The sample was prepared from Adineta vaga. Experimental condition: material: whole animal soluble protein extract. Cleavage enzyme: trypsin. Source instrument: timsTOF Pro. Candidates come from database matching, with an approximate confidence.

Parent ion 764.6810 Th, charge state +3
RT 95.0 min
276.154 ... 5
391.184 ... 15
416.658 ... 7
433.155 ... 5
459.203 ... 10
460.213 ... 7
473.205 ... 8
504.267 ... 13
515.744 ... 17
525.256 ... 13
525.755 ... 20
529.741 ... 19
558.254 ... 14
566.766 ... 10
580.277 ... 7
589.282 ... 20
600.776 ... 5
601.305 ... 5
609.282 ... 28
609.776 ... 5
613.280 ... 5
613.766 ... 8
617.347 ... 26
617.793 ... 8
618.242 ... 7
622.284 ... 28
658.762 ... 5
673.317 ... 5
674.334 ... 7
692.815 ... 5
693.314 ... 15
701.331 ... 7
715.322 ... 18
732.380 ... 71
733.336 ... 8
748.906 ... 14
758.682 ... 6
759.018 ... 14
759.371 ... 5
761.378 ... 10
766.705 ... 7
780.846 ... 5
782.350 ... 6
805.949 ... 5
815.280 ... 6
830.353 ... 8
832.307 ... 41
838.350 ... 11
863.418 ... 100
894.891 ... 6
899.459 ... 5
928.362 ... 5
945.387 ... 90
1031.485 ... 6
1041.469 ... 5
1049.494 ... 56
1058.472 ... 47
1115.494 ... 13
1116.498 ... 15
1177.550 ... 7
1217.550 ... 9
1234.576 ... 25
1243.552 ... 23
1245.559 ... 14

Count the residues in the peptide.
Number of residues: 19.

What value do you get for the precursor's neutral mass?
The m/z less the proton mass (1.00728), all multiplied by 3, is 2291.021 Da.

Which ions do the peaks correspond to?
276.154: y2
391.184: y3
504.267: y4
617.347: y5
732.380: y6
863.418: y7
1049.494: y8
525.256: y8²⁺
1177.550: y9
589.282: y9²⁺
1234.576: y10
617.793: y10²⁺
674.334: y11²⁺
832.307: b7
416.658: b7²⁺
945.387: b8
473.205: b8²⁺
1058.472: b9
529.741: b9²⁺
1115.494: b10
558.254: b10²⁺
1243.552: b11
622.284: b11²⁺
715.322: b12²⁺
780.846: b13²⁺
838.350: b14²⁺
894.891: b15²⁺
1031.485: y8-H2O
580.277: y9-H2O²⁺
1217.550: y10-NH3
609.282: y10-NH3²⁺
815.280: b7-NH3
928.362: b8-NH3
613.280: b11-H2O²⁺
613.766: b11-NH3²⁺
758.682: parent-H2O³⁺
759.018: parent-NH3³⁺
433.155: WMD internal
1116.498: b10 iso1

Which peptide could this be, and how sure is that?
1. DNDSREDLLGQWMDLIDEK [good]

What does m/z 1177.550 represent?
m/z: 1177.550 | Ion: y9 | Description: the last 9 residues (QWMDLIDEK), charge 1+